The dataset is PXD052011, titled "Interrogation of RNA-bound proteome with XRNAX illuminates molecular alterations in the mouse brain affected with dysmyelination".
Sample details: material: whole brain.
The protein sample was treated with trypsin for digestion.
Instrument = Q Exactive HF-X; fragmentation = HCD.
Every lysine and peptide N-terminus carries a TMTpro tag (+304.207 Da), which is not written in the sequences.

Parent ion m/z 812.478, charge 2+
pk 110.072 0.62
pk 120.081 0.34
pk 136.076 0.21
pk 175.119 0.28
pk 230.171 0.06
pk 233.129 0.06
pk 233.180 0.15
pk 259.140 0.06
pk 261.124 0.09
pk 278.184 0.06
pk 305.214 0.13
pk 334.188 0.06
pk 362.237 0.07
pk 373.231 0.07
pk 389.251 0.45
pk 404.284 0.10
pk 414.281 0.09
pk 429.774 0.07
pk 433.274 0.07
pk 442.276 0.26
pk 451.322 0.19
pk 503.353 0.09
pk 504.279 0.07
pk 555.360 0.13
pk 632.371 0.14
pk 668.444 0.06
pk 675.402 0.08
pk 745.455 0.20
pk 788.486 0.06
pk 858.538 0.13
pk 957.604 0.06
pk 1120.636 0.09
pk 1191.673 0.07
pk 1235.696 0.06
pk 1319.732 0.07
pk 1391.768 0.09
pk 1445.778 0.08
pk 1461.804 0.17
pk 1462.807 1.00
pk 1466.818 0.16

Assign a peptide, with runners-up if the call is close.
GAAGALLVYDITR
Certainty: 99%

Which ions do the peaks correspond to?
y1 at 175.119 | y3 at 389.251 | y4 at 504.279 | y10 at 1120.636 | y11 at 1191.673 | b1 at 362.237 | b2 at 433.274 | b5 at 632.371 | b6 at 745.455 | b7 at 858.538 | b8 at 957.604 | b10 at 1235.696 | y2-17 at 259.140 | Imm-Y at 136.076 | tag ion at 305.214

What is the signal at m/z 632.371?
Peak m/z 632.371 -> b5: the first 5 residues (GAAGA), charge 1+.